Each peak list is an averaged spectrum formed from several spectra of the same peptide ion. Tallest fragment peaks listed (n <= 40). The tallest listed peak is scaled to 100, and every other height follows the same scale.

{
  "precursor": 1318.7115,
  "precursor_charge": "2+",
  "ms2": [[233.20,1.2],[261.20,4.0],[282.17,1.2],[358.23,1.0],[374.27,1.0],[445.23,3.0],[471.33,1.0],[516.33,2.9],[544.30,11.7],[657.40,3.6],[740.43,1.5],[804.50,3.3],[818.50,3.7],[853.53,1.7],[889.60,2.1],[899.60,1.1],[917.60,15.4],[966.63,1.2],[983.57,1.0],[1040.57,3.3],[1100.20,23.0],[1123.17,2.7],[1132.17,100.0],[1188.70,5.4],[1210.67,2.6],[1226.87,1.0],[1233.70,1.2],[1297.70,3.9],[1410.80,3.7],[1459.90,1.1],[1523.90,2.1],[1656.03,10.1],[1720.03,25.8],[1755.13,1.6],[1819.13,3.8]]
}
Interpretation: FILPPSYVPVILSGLGGQM(ox)TFIDR - probable
Formula: C124H194N28O33S
Monoisotopic mass: 2635.4084 Da
Matched intensity: 73%
Protein match: UDP-glucuronosyltransferase 2B37 (Ugt2b37, P19488)
Protein's organism: Rattus norvegicus
Fragment ions: 983.57 is y8, 1040.57 is y9, 1210.67 is y11, 1297.70 is y12, 1410.80 is y13, 1523.90 is y14, 1720.03 is y16, 1819.13 is y17, 1132.17 is y21++, 1188.70 is y22++, 261.20 is b2, 471.33 is b4, 818.50 is b7, 917.60 is b8, 1226.87 is b11, 1123.17 is y21-H2O++, 899.60 is b8-H2O, 233.20 is a2, 889.60 is a8

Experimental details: Species: Rattus norvegicus. Fragmentation technique: CID. Fragment masses are of low resolution, good to about 0.5 m/z.